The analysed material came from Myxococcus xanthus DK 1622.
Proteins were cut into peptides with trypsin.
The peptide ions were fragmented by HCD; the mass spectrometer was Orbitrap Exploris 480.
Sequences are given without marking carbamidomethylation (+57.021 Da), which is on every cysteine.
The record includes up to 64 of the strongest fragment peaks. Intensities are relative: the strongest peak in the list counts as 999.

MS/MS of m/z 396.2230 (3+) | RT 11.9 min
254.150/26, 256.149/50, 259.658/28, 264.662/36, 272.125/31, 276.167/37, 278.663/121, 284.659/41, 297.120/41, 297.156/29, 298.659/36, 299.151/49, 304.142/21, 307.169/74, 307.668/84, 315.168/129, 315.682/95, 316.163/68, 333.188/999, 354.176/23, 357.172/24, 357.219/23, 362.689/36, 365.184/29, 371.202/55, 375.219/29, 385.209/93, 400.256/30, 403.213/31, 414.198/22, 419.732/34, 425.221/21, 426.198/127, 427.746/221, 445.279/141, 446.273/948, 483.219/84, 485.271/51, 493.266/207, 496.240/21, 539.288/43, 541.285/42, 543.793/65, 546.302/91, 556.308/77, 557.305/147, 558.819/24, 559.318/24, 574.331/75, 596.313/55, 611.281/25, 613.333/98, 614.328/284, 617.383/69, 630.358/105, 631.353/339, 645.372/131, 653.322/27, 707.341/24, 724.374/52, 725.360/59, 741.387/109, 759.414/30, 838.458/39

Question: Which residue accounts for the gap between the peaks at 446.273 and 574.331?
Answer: The spacing comes out at 128.058. That corresponds to glutamine (Q), residue mass 128.059.

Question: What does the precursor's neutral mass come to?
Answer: Evaluating 3 × (m/z − 1.00728) gives 1185.647 Da.

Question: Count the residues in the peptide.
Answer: The peptide has 11 residues.

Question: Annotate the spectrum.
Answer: 333.188: y3 +SAR | 446.273: y4 +L | 574.331: y5 +Q | 631.353: y6 +G | 759.414: y7 +Q | 315.168: b3 +AKD | 556.308: b5 +LQ | 278.663: b5++ | 613.333: b6 +G | 307.169: b6++ | 741.387: b7 +Q | 371.202: b7++ | 427.746: b8++ +L | 316.163: y3-NH3 | 557.305: y5-NH3 | 614.328: y6-NH3 | 307.668: y6-NH3++ | 297.156: b3-H2O | 539.288: b5-NH3 | 596.313: b6-NH3 | 298.659: b6-NH3++ | 724.374: b7-NH3 | 362.689: b7-NH3++ | 414.198: int. DLQG | 485.271: int. KDLQ

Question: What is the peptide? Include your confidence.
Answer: AKDLQGQLSAR
How sure: confident, 99%
Next best: none in contention

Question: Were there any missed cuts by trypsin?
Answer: 1 found, after K2.